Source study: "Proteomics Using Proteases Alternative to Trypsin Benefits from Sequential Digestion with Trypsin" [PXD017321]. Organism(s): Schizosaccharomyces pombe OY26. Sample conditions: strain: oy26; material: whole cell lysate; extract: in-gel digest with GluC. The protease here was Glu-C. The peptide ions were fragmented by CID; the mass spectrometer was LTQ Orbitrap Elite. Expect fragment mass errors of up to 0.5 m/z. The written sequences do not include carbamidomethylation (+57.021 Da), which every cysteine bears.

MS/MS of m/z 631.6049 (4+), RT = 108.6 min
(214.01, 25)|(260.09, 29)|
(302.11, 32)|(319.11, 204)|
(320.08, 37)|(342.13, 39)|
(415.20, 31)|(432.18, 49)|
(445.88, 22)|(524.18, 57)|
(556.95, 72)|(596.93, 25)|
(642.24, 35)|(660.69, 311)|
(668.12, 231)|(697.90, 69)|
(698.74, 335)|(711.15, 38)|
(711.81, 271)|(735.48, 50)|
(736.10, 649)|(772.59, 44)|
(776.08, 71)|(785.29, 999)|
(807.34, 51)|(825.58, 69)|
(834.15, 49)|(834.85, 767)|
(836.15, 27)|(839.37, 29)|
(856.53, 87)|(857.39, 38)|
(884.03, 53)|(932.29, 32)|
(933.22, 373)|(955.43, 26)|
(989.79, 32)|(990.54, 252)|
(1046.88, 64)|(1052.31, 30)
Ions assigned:
260.09	y2 +IK
772.59	y7
668.12	y12++
711.81	y13++ +S
785.29	y14++ +F
834.85	y15++ +V
884.03	y16++ +V
990.54	y18++ +DP
660.69	y18+++
1046.88	y19++ +L
736.10	y20+++ +I
319.11	b3 +NGF
432.18	b4 +I
856.53	b8
302.11	b3-NH3
415.20	b4-NH3
857.39	b8 isotope
Ranking:
* NGFILDPVVFSPQHTVGDVLKIK, probability 0.99
Formula: C118H187N29O32; Calculated monoisotopic mass: 2522.3897 Da; Precursor error: +0.3 ppm; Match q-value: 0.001; Source protein: Inosine-5'-monophosphate dehydrogenase (gua1, O14344); Organism: Schizosaccharomyces pombe; Precursor neutral mass: 2522.390 Da; Peptide ends: one end was not made by the enzyme; Order taken from the database: N1-F3, D6-P7, P12-V16, G17-K21, I22-K23